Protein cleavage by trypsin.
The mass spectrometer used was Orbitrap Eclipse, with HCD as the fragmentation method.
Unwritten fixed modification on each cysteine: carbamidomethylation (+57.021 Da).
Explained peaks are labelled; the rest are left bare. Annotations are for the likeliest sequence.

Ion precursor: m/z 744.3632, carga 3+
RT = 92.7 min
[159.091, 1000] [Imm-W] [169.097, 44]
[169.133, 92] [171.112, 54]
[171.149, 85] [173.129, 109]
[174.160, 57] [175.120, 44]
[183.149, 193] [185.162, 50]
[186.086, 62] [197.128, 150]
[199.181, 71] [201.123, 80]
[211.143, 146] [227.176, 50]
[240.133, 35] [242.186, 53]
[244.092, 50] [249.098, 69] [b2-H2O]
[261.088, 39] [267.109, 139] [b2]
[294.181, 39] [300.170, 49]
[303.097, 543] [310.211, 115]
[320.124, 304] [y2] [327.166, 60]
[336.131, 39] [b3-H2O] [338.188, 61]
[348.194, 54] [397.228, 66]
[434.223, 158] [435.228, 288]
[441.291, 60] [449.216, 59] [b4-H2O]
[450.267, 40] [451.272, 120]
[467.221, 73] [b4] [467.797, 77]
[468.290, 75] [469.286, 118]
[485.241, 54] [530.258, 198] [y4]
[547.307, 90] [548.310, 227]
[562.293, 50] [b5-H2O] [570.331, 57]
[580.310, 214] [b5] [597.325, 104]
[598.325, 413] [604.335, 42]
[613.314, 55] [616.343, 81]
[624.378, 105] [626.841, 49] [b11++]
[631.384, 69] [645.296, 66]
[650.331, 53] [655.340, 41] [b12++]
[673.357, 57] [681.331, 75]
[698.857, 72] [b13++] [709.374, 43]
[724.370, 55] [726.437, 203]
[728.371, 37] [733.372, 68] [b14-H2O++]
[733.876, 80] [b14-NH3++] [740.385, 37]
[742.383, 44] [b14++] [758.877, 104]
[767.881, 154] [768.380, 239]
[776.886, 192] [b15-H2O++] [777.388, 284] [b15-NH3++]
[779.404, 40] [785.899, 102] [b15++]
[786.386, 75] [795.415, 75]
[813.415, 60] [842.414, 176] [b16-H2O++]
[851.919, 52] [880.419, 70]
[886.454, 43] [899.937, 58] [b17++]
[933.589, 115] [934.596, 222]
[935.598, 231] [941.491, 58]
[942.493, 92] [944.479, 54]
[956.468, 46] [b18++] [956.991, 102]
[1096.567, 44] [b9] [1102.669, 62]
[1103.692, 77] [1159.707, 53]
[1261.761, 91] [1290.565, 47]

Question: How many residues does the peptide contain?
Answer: It has 20 residues.

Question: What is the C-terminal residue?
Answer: It is aspartate (D).

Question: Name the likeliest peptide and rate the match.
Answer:
* EHSLIKPYQGVGSSSMPLWD (0.99)

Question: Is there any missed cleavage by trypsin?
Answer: There are none.

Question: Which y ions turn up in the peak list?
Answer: y2 and y4.